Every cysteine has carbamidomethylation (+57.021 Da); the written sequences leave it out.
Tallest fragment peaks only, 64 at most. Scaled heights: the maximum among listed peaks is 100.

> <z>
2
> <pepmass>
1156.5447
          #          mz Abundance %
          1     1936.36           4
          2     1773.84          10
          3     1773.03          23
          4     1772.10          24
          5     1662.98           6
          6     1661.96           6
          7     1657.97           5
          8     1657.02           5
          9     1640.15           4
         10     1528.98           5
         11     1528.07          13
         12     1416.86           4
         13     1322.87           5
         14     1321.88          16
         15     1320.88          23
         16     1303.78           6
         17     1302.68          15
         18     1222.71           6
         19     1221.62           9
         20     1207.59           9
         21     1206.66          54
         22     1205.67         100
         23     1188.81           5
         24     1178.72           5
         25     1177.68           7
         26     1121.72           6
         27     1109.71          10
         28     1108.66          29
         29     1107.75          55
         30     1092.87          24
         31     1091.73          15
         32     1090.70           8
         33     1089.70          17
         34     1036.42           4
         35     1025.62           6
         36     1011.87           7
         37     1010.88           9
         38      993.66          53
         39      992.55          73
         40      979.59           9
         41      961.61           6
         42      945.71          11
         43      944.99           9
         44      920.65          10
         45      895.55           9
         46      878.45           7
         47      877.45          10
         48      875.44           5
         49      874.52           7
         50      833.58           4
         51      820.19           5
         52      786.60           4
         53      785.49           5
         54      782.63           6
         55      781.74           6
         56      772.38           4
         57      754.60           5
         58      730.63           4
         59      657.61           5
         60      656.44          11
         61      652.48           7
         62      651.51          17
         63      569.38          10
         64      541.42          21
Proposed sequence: FFEARPEDVNPPKEDYGSSK (confidence 99%)
PTMs: none
Molecular formula: C103H150N26O35
Calculated mass: 2311.0757 Da
Error: -0.4 ppm
Intensity explained: 78%
Bonds covered: 10 of 19
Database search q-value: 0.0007
From protein: SH3 and PX domain-containing protein 2A (SH3PXD2A, Q5TCZ1)
Residues: 120-139
Measured neutral mass: 2311.075 Da
Annotated peaks: 541.42 -> y5; 651.51 -> b5; 652.48 -> b5 isotope; 656.44 -> y6; 657.61 -> y6 isotope; 730.63 -> b6-H2O; 785.49 -> y7; 877.45 -> b7; 878.45 -> b7 isotope; 895.55 -> y8-H2O; 944.99 -> y17^2+; 992.55 -> b8; 993.66 -> b8 isotope; 1010.88 -> y9; 1011.87 -> y9 isotope; 1089.70 -> y10-H2O; 1091.73 -> b9; 1107.75 -> y10; 1108.66 -> y10 isotope; 1177.68 -> a10; 1188.81 -> b10-NH3; 1205.67 -> b10; 1206.66 -> b10 isotope; 1221.62 -> y11; 1222.71 -> y11 isotope; 1302.68 -> b11; 1320.88 -> y12; 1321.88 -> y12 isotope; 1528.07 -> b13; 1528.98 -> b13 isotope; 1657.02 -> b14; 1657.97 -> b14 isotope; 1661.96 -> y15; 1662.98 -> y15 isotope; 1772.10 -> b15; 1773.03 -> b15 isotope

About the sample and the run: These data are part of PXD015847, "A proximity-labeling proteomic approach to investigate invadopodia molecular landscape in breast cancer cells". Source species: Homo sapiens. BioID proximity biotinylation was used to map the in-cell neighbours of the invadopodia protein Tks5 in MDA-MB-231 breast cancer cells seeded on gelatin. Biotinylated proteins captured from cells expressing full-length Tks5-BirA*, PX-domain-deleted Tks5-BirA* (short form, not localized to invadopodia) or BirA* alone were compared by label-free quantification, with biological duplicates each injected three times. Protease: trypsin. The instrument in this experiment was LTQ Orbitrap Velos. MS2 resolution: low (0.5 m/z tolerance).